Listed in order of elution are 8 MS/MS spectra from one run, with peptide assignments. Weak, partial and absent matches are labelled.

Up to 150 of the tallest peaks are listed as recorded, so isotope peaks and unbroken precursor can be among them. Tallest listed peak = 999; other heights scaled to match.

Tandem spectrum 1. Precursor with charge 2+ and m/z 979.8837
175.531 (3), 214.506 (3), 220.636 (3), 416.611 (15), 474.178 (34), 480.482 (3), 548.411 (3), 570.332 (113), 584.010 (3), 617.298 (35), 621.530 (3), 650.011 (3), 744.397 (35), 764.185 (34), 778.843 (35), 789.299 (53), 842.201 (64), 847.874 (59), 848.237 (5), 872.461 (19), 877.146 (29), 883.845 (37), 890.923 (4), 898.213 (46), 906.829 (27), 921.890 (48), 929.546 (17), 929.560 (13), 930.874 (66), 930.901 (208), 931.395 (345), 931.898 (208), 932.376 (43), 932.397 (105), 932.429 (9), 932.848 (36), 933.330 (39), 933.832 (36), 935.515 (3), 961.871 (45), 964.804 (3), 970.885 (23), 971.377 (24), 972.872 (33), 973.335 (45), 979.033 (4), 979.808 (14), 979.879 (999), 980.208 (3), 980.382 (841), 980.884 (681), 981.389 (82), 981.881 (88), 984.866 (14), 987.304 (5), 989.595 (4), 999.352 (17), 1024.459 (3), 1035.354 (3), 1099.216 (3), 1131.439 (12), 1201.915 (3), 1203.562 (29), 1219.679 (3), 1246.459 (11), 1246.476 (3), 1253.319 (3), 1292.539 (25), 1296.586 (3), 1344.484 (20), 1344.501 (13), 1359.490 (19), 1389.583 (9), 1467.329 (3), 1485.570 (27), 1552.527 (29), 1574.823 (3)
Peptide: KDDDS[Phospho]DDESQSSHTGKK
Match confidence: moderate
Other possibilities: KDDDSDDES[Phospho]QSSHTGKK (very low)
Source protein: E3 UFM1-protein ligase 1 (UFL1, O94874)
Identified fragments for the first candidate: y5 = 570.332 | y7 = 744.397 | y8 = 872.461 | y11 = 1203.562 | y13 = 1485.570 | b4 = 474.178 | b16(2+) = 906.829 | prec-98(2+) = 930.901 | prec-18(2+) = 970.885 | prec(2+) = 979.879 | prec-98(2+) 13C = 931.395 | prec-98(2+) 13C2 = 931.898 | prec-98(2+) 13C3 = 932.397 | prec(2+) 13C = 980.382 | prec(2+) 13C2 = 980.884 | prec(2+) 13C3 = 981.389

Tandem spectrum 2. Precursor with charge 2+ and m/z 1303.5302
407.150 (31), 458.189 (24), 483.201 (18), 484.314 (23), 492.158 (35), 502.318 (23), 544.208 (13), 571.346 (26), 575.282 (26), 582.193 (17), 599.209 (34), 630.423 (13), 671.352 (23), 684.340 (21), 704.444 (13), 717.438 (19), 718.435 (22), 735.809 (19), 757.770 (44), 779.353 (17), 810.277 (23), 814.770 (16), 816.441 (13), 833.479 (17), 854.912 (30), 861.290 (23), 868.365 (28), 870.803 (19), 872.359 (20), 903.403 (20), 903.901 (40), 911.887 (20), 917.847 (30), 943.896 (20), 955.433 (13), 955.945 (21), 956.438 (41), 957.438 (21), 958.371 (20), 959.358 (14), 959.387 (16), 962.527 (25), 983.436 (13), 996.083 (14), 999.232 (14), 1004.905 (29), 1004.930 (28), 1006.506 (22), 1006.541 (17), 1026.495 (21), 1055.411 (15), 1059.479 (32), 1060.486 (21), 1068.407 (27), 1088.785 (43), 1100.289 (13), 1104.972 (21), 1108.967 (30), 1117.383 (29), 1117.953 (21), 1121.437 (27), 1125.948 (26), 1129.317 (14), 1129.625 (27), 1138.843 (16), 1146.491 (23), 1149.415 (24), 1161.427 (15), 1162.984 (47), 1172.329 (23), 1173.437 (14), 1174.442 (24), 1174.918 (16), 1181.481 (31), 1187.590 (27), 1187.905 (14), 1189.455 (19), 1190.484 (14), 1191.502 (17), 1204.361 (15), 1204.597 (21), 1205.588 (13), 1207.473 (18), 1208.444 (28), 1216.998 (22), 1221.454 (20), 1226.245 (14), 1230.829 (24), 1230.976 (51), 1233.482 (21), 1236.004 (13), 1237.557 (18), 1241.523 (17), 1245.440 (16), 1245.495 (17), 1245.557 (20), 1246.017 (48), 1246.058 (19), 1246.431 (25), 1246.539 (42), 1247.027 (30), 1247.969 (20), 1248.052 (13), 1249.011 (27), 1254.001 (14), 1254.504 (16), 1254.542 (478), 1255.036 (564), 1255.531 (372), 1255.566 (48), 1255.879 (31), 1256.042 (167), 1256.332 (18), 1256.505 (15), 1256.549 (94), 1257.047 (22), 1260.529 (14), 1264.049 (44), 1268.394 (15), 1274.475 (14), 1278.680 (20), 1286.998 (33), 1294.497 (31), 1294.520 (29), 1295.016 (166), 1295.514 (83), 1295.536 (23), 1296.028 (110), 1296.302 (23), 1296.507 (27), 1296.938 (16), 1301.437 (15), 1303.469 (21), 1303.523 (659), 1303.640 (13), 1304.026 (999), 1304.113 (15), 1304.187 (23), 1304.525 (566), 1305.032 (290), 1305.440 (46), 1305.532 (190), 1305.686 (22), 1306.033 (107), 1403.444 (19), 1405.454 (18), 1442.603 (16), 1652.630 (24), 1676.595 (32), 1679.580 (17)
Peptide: [Gln->pyro-Glu]-QNGSNDSDRYS[Phospho]DNEEDSKIELK
Match confidence: moderate
Other possibilities: [Gln->pyro-Glu]-QNGSNDS[Phospho]DRYSDNEEDSKIELK (very low)
Source protein: Lamina-associated polypeptide 2, isoforms beta/gamma (TMPO, P42167)
Identified fragments for the first candidate: y4 = 502.318 | y5 = 630.423 | y6 = 717.438 | y10 = 1204.597 | y14(2+) = 903.403 | b6 = 599.209 | y4-18 = 484.314 | y10-17 = 1187.590 | y16-98(2+) = 955.433 | b11-98 = 1189.455 | b14-17(2+) = 814.770 | b15-98 = 1676.595 | b21-98(2+) = 1181.481 | b21-18(2+) = 1221.454 | prec-98(2+) = 1254.542 | prec-18(2+) = 1294.520 | prec-17(2+) = 1295.016 | prec(2+) = 1303.523 | y14(2+) 13C = 903.901 | prec-98(2+) 13C = 1255.036 | prec-98(2+) 13C2 = 1255.531 | prec-98(2+) 13C3 = 1256.042 | prec-17(2+) 13C = 1295.514 | prec(2+) 13C = 1304.026 | prec(2+) 13C2 = 1304.525 | prec(2+) 13C3 = 1305.032

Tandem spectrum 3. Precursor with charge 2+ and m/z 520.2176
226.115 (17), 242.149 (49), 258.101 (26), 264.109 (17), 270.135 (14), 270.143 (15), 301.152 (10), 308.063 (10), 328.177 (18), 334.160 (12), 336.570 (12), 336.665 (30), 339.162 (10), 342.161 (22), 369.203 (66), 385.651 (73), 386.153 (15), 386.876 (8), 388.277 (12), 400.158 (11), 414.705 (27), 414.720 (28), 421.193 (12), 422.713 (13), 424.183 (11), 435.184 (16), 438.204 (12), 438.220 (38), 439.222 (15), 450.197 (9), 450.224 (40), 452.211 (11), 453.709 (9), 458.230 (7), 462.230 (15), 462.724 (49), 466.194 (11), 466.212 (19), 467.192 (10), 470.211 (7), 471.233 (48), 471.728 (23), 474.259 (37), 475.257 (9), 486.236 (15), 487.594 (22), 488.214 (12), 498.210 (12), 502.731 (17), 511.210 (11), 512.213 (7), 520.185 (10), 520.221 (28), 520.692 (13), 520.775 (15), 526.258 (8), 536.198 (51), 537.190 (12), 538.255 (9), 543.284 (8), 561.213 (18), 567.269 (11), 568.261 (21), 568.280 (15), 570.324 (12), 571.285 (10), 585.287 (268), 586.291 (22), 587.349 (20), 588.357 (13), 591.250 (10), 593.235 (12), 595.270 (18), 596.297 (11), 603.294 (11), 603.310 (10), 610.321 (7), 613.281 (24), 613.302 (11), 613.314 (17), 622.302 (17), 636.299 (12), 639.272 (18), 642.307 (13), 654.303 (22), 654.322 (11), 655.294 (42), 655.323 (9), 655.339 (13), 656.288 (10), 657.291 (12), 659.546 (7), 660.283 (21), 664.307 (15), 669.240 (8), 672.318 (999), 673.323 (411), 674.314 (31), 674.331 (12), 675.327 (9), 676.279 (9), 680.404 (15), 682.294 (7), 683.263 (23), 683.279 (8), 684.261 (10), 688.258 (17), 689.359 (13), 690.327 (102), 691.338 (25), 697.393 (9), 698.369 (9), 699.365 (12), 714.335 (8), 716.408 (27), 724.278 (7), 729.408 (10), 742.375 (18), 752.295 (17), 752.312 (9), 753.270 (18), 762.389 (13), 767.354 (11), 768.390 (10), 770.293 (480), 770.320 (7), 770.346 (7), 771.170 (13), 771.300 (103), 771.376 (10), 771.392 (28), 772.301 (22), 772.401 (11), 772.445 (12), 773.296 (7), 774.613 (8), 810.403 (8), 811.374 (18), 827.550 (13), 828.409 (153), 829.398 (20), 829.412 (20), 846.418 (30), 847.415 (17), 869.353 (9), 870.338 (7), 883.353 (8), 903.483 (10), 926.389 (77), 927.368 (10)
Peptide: [Acetyl]-AGVSFS[Phospho]GHR
Match confidence: very high
Other possibilities: n/a
Source protein: Drebrin (DBN1, Q16643)
Identified fragments: y3 = 369.203 | y4 = 536.198 | y5 = 683.263 | y6 = 770.293 | y6(2+) = 385.651 | y7 = 869.353 | y7(2+) = 435.184 | y8 = 926.389 | b3 = 270.143 | y4-98 = 438.220 | y5-98 = 585.287 | y6-98 = 672.318 | y6-17 = 753.270 | y6-98(2+) = 336.665 | y7-98 = 771.392 | y8-98 = 828.409 | y8-98(2+) = 414.705 | b4-18 = 339.162 | b5-18 = 486.236 | a3 = 242.149 | prec-98(2+) = 471.233 | prec-18(2+) = 511.210 | prec(2+) = 520.221 | y6(2+) 13C = 386.153 | y4-98 13C = 439.222 | y5-98 13C = 586.291 | y6-98 13C = 673.323 | y6-98 13C2 = 674.331 | y5 13C = 684.261 | y7-98 13C = 772.401 | y8-98 13C = 829.412

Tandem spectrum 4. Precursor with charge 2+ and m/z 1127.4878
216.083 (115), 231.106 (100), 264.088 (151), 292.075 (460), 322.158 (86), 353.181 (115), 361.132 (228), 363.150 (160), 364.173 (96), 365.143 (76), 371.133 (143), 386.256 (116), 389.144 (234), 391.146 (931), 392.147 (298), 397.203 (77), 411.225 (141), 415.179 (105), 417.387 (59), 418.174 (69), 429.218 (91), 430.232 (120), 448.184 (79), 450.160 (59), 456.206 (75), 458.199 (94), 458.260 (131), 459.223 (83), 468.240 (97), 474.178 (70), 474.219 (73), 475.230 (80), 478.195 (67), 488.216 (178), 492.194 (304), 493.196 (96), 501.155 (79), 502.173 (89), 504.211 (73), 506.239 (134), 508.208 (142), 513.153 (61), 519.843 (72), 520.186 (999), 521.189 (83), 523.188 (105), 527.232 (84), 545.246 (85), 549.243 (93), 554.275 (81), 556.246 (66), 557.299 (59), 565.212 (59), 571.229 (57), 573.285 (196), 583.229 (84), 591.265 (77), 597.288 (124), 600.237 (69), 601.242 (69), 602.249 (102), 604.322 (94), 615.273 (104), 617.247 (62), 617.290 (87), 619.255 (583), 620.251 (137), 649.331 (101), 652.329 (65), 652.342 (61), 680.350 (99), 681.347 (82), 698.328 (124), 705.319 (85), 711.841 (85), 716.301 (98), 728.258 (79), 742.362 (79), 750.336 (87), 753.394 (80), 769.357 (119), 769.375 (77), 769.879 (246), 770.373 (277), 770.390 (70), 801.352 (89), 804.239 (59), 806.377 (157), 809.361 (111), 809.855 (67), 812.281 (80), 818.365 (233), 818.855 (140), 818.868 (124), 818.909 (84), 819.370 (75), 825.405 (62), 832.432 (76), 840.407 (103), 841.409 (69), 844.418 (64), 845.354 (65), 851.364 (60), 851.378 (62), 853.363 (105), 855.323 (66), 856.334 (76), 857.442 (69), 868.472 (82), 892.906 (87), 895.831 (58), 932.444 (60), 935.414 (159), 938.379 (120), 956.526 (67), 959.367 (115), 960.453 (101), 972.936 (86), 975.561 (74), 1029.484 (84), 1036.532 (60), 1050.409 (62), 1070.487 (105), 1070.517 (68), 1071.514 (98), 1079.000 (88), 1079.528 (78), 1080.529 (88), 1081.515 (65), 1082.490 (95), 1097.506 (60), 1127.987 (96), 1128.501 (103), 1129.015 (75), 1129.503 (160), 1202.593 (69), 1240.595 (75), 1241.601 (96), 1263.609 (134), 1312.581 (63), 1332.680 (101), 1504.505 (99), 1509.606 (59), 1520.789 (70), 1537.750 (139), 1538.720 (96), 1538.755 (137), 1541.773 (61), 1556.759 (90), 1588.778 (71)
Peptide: C[Carbamidomethyl]MVEVPQELETSTGHS[Phospho]LEK
Match confidence: high
Other possibilities: n/a
Source protein: Leucine-rich repeat flightless-interacting protein 1 (LRRFIP1, Q32MZ4)
Identified fragments: y4 = 556.246 | y7 = 851.364 | y8 = 938.379 | y14(2+) = 818.365 | b2 = 292.075 | b3 = 391.146 | b4 = 520.186 | b5 = 619.255 | b6 = 716.301 | y4-98 = 458.260 | y6-98 = 652.342 | y7-98 = 753.394 | y8-98 = 840.407 | y10-98 = 1070.517 | y14-98 = 1537.750 | y14-98(2+) = 769.375 | y14-18(2+) = 809.361 | y15-98(2+) = 818.909 | y17-18(2+) = 972.936 | b4-18 = 502.173 | b5-18 = 601.242 | a2 = 264.088 | a3 = 363.150 | a4 = 492.194 | internal-MVEV = 459.223 | internal-PQEL = 468.240 | internal-PQELE = 597.288 | internal-PQELET = 698.328 | b3 13C = 392.147 | a4 13C = 493.196 | b4 13C = 521.189 | y14(2+) 13C = 818.868 | y14(2+) 13C2 = 819.370 | y8-98 13C = 841.409 | y14-98 13C = 1538.755

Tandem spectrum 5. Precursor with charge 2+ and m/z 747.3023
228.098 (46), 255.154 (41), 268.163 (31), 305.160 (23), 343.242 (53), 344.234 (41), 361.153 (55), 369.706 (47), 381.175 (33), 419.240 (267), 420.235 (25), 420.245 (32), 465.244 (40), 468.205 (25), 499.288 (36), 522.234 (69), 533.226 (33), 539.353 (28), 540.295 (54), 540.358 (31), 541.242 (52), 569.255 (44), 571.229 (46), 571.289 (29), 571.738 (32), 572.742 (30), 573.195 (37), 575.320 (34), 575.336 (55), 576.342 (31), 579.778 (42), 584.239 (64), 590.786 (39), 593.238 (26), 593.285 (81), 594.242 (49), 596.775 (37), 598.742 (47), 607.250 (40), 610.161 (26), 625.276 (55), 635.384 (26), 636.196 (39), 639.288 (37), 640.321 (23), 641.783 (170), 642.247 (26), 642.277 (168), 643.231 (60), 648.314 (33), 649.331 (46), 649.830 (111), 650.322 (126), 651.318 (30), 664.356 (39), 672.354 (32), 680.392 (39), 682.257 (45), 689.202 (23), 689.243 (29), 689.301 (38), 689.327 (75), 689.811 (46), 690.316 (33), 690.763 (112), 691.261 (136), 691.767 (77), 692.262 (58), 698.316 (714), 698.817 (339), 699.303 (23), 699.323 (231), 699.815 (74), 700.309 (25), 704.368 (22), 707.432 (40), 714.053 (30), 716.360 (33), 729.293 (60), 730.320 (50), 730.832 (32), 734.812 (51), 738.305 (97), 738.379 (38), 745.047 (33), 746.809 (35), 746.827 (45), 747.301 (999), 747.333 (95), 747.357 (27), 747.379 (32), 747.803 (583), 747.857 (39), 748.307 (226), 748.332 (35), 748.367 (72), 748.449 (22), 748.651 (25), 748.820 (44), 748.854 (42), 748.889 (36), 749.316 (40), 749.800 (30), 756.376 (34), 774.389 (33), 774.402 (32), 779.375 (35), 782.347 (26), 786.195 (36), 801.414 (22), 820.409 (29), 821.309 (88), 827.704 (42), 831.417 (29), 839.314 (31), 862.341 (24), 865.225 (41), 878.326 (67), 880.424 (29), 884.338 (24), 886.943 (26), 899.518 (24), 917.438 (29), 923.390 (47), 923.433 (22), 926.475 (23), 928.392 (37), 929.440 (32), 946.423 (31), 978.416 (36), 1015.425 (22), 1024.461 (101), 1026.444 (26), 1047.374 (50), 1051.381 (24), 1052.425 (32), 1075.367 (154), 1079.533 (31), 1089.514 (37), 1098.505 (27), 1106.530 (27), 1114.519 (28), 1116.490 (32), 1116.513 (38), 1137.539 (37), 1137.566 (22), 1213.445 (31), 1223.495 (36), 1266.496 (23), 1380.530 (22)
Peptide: LPS[Phospho]TSGS[Phospho]EGVPFR
Match confidence: low
Other possibilities: LPST[Phospho]SGS[Phospho]EGVPFR (very low); LPSTS[Phospho]GS[Phospho]EGVPFR (very low)
Source protein: Ephrin type-A receptor 2 (EPHA2, P29317)
Identified fragments for the first candidate: y3 = 419.240 | y5 = 575.336 | y6 = 704.368 | y8 = 928.392 | y9 = 1015.425 | y10 = 1116.490 | y11(2+) = 642.247 | y12 = 1380.530 | y12(2+) = 690.763 | b10 = 1075.367 | y2-17 = 305.160 | y9-98 = 917.438 | y11-98(2+) = 593.238 | y12-98(2+) = 641.783 | y12-17(2+) = 682.257 | b8-98 = 821.309 | b9-98 = 878.326 | a10 = 1047.374 | prec-98(2+) = 698.316 | prec-18(2+) = 738.305 | y3 13C = 420.245 | y5 13C = 576.342 | y12(2+) 13C = 691.261 | y12(2+) 13C2 = 691.767 | prec-98(2+) 13C = 698.817 | prec-98(2+) 13C2 = 699.323

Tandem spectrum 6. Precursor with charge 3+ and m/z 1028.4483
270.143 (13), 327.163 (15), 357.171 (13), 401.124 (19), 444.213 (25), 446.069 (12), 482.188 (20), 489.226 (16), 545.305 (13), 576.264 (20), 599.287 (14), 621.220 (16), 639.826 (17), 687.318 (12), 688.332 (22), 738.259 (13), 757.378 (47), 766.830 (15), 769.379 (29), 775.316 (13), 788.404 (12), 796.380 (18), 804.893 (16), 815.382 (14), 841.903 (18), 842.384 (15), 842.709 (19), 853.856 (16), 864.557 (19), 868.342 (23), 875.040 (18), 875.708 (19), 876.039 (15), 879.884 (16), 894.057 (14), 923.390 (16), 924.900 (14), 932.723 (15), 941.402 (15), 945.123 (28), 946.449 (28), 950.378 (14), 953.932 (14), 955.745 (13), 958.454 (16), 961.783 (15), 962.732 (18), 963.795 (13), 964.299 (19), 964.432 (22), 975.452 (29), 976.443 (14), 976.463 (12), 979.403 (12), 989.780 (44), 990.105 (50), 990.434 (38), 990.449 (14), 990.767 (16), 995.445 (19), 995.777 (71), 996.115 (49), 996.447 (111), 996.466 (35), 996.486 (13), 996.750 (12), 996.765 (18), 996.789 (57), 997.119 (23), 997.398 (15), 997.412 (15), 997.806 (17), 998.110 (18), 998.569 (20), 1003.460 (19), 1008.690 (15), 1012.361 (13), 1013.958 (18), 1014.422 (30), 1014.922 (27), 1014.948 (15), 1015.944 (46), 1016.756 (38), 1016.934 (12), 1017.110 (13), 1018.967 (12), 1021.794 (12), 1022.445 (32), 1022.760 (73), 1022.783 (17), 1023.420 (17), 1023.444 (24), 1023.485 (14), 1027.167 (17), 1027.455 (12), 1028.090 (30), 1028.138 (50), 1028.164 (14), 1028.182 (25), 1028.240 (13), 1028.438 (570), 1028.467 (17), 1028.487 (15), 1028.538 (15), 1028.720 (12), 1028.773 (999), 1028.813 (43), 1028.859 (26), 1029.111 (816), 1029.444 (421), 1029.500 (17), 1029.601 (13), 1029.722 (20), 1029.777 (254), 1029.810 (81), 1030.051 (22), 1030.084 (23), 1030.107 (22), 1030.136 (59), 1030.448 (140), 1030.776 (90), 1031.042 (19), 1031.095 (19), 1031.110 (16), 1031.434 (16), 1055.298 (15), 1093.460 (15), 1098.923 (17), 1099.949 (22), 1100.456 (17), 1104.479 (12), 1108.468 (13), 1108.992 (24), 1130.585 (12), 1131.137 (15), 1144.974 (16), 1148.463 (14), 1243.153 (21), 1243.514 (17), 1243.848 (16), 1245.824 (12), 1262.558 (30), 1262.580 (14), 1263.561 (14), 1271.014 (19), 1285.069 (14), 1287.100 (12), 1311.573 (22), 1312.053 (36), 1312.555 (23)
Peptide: LSSSSPGATVS[Phospho]PSSS[Phospho]DAEYDKLPDADLAR
Match confidence: very low
Other possibilities: LSSSSPGAT[Phospho]VS[Phospho]PSSSDAEYDKLPDADLAR (very low); LSSSSPGATVS[Phospho]PSSSDAEY[Phospho]DKLPDADLAR (very low); LSSSS[Phospho]PGAT[Phospho]VSPSSSDAEYDKLPDADLAR (very low)
Identified fragments for the first candidate: y5 = 545.305 | y7 = 757.378 | y9 = 998.569 | y14(2+) = 796.380 | y15(2+) = 879.884 | y16(2+) = 923.390 | y19(2+) = 1098.923 | y20(2+) = 1148.463 | y24(2+) = 1311.573 | y26(3+) = 932.723 | b8 = 687.318 | y24-98(2+) = 1262.558 | b3-18 = 270.143 | b4-18 = 357.171 | b5-18 = 444.213 | prec-98(3+) = 995.777 | prec-18(3+) = 1022.445 | prec-17(3+) = 1022.760 | prec(3+) = 1028.438 | internal-PGAT = 327.163 | prec-98(3+) 13C = 996.115 | prec-98(3+) 13C2 = 996.447 | prec-18(3+) 13C = 1022.783

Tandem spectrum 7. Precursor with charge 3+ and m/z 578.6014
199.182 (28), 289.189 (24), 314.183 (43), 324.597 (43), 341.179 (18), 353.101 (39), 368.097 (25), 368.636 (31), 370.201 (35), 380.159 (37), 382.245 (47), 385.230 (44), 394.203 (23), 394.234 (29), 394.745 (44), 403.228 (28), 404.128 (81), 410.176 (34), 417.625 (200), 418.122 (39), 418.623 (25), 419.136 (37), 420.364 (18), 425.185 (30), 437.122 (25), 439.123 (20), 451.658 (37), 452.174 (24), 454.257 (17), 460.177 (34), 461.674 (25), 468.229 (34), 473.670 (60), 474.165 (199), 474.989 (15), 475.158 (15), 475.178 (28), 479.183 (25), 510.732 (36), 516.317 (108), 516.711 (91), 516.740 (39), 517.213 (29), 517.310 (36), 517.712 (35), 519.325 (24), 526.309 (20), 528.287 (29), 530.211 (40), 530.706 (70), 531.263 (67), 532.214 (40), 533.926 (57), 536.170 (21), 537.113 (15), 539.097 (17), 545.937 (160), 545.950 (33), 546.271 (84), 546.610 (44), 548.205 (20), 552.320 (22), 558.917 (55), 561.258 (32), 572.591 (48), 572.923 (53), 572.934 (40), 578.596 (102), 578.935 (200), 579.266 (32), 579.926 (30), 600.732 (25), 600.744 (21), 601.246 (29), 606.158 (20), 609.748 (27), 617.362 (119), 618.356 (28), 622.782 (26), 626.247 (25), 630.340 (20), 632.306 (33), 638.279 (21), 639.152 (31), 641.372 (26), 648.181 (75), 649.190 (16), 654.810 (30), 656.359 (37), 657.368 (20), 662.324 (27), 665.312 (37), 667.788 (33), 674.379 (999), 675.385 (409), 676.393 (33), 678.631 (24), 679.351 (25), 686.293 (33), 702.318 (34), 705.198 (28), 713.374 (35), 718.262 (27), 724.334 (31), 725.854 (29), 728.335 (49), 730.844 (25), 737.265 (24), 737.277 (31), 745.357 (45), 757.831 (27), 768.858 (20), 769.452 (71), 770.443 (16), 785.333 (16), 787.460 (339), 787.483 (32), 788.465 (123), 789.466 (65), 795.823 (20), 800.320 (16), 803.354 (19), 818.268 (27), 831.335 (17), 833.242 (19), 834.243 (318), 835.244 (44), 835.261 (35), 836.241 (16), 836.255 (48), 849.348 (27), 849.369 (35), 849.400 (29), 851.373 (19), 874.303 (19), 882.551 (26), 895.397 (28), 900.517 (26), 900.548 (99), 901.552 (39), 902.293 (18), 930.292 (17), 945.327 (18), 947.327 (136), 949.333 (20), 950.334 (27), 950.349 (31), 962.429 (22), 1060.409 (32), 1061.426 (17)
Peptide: GAIS[Phospho]S[Phospho]EEIIKYAHR
Match confidence: moderate
Other possibilities: n/a
Identified fragments: y5 = 674.379 | y6 = 787.460 | y6(2+) = 394.234 | y7 = 900.548 | y12(2+) = 803.354 | b6 = 705.198 | b7 = 834.243 | b8 = 947.327 | b9 = 1060.409 | y6-17 = 770.443 | y10-17(2+) = 654.810 | b8-98 = 849.348 | b9-98 = 962.429 | b11-17(2+) = 667.788 | prec-98(3+) = 545.937 | prec-18(3+) = 572.591 | prec-17(3+) = 572.934 | prec(3+) = 578.596 | prec-98(3+) 13C = 546.271 | prec-98(3+) 13C2 = 546.610 | prec-18(3+) 13C = 572.923 | prec(3+) 13C = 578.935 | prec(3+) 13C2 = 579.266 | y5 13C = 675.385 | y5 13C2 = 676.393 | y6 13C = 788.465 | y6 13C2 = 789.466 | b7 13C = 835.244 | b7 13C2 = 836.241 | y7 13C = 901.552

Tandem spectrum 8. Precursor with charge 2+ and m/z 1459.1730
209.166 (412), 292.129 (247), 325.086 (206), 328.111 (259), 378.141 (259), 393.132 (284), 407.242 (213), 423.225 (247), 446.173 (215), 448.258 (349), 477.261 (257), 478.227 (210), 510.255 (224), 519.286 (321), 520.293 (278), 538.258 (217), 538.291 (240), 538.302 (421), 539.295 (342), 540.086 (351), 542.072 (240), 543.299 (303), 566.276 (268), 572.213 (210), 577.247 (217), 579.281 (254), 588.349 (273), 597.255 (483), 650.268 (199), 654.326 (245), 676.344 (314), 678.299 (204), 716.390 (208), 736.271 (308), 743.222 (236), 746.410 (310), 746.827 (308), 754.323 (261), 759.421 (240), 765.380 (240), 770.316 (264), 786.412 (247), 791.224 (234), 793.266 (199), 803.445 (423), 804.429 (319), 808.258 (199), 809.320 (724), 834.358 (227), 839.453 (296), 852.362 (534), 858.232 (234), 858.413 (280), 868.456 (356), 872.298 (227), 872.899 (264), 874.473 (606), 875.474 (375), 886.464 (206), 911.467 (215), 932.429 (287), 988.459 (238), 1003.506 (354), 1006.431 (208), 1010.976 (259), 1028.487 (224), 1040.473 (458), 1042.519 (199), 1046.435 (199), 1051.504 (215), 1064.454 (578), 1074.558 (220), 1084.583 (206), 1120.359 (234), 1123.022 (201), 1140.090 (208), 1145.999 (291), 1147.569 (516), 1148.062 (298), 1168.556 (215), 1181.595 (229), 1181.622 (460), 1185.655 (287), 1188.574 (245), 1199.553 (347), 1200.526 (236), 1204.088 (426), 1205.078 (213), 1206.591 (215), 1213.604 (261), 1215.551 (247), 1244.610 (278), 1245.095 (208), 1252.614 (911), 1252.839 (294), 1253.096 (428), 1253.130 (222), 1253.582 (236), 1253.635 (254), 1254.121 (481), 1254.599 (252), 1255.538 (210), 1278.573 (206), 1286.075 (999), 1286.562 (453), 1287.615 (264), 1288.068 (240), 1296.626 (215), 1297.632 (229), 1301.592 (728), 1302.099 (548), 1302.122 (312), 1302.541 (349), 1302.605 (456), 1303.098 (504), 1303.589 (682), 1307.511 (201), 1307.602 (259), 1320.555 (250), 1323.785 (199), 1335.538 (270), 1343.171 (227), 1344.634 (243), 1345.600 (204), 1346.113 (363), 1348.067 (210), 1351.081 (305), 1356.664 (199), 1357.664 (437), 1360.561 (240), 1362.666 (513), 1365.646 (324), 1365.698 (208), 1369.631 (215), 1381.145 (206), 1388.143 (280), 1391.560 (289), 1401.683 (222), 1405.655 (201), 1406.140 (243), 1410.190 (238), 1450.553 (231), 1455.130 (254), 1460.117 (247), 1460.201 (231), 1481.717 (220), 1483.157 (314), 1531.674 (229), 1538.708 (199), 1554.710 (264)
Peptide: LDSPPPSPITEAS[Phospho]EAAEAAEAGNLAVSSR
Match confidence: low
Other possibilities: LDSPPPS[Phospho]PITEASEAAEAAEAGNLAVSSR (very low); LDSPPPSPIT[Phospho]EASEAAEAAEAGNLAVSSR (very low)
Source protein: 182 kDa tankyrase-1-binding protein (TNKS1BP1, Q9C0C2)
Identified fragments for the first candidate: y4 = 448.258 | y5 = 519.286 | y7 = 746.410 | y8 = 803.445 | y9 = 874.473 | y10 = 1003.506 | y11 = 1074.558 | y25(2+) = 1253.096 | y26(2+) = 1301.592 | b5 = 510.255 | y8-17 = 786.412 | y25-98(2+) = 1204.088 | y26-98(2+) = 1252.614 | b9-18 = 886.464 | prec-98(2+) = 1410.190 | y9 13C = 875.474 | y26(2+) 13C = 1302.099 | y26(2+) 13C2 = 1302.605 | y26(2+) 13C3 = 1303.098

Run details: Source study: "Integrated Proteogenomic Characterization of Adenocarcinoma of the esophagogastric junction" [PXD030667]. Taxonomy: Homo sapiens. The protease used was trypsin. The mass spectrometer was autoflex.